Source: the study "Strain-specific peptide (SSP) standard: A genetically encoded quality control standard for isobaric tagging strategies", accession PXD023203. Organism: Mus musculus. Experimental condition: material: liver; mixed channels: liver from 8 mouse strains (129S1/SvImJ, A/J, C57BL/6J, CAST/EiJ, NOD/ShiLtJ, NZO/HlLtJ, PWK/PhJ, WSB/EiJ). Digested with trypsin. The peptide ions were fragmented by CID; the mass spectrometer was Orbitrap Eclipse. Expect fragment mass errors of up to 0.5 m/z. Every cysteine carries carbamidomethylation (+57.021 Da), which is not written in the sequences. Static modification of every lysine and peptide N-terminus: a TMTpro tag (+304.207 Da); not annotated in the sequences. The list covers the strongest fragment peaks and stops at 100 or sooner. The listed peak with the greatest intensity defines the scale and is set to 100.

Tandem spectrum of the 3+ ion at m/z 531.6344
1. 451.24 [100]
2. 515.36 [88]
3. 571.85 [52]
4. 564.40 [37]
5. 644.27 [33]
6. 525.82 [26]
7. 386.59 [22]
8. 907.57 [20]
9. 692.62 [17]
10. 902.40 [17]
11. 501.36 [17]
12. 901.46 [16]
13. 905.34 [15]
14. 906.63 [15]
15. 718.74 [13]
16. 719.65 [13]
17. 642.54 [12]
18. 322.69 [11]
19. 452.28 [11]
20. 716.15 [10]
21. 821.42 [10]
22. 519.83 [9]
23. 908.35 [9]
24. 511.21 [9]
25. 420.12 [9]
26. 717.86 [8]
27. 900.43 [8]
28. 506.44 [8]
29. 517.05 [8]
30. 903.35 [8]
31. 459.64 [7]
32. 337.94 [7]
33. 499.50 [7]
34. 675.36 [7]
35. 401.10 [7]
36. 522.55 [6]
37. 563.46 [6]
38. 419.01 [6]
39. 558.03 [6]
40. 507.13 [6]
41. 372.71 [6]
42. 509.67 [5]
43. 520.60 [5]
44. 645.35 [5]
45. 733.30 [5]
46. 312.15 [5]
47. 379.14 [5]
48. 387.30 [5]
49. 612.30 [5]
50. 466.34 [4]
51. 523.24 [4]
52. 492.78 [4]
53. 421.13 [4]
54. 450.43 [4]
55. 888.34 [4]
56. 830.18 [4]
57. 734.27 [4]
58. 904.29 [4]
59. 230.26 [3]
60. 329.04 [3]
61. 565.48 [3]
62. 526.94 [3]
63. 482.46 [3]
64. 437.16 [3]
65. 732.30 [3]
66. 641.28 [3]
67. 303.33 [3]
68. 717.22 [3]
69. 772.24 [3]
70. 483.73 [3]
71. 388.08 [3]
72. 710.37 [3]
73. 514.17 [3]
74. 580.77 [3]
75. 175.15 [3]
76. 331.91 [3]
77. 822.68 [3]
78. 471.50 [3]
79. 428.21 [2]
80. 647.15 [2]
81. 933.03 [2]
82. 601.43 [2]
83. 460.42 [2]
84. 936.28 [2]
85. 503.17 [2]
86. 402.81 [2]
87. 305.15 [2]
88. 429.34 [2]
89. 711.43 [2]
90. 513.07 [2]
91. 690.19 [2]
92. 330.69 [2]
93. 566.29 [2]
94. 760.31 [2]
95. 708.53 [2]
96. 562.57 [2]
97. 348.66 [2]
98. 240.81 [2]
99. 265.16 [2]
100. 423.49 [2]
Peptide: SHDQEQLK, 0.99
PTMs: only the fixed ones
Elemental formula: C56[13C]14H115N15[15N]4O22
Theoretical neutral mass: 1591.8815 Da
Error: -0.1 ppm
Share of listed intensity explained: 51%
Backbone bonds with an ion: 5 of 7
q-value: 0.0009
Protein's organism: Mus musculus
Residues whose order the peaks leave open: S1-D3
Annotated peaks: y2 at 564.40, y3 at 692.62, y4 at 821.42, b3 at 644.27, b3^2+ at 322.69, b4^2+ at 386.59, b5 at 901.46, b6^2+ at 515.36, b7^2+ at 571.85, b2-18 at 511.21, b6-18^2+ at 506.44, a2 at 501.36, y1 or b5^2+ at 451.24, precursor-18^3+ at 525.82, y2 isotope at 565.48, b3 isotope at 645.35